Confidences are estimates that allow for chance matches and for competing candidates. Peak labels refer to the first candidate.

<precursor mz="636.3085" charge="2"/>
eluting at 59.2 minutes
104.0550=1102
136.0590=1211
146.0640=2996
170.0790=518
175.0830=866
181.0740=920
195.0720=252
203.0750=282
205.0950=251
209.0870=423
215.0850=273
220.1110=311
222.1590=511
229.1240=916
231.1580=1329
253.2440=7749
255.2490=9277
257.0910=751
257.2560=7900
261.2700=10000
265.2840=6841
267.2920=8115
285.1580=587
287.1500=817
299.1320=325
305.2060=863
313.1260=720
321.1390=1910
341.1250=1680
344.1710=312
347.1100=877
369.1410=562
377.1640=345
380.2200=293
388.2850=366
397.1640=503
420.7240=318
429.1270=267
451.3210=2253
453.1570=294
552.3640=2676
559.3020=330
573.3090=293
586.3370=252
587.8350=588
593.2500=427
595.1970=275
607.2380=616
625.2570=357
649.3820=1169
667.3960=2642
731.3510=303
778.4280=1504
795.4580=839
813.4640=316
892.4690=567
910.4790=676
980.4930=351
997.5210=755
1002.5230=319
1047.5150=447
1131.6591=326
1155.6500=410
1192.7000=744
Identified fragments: 451.3210 -> y1, 552.3640 -> y2, 667.3960 -> y3, 795.4580 -> y4, 910.4790 -> y5, 997.5210 -> y6, 649.3820 -> y3-H2O, 778.4280 -> y4-NH3, 892.4690 -> y5-H2O, 980.4930 -> y6-NH3, 257.0910 -> b2-H2O, 146.0640 -> a1, 104.0550 -> Imm-M
Best candidate: (+42.01)-MTSDQDTK(+304.21) 99%
Mods: acetylation on the N-terminus and a TMTpro tag on K8 | Elemental formula: C45[13C]7H87N11[15N]2O21S | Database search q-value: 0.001 | Precursor neutral mass: 1270.602 Da | Order taken from the database: M1-T2

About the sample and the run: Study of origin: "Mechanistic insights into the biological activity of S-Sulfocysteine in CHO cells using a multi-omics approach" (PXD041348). Organism of origin: Cricetulus griseus. Experimental condition: run type: fraction series; strain: CHO-K1 GS; material: cells; extract: tryptic peptides, high pH reversed-phase fraction; fraction: fraction 1. Protein digestion was performed with trypsin. The mass spectrometer used for acquisition was timsTOF Pro.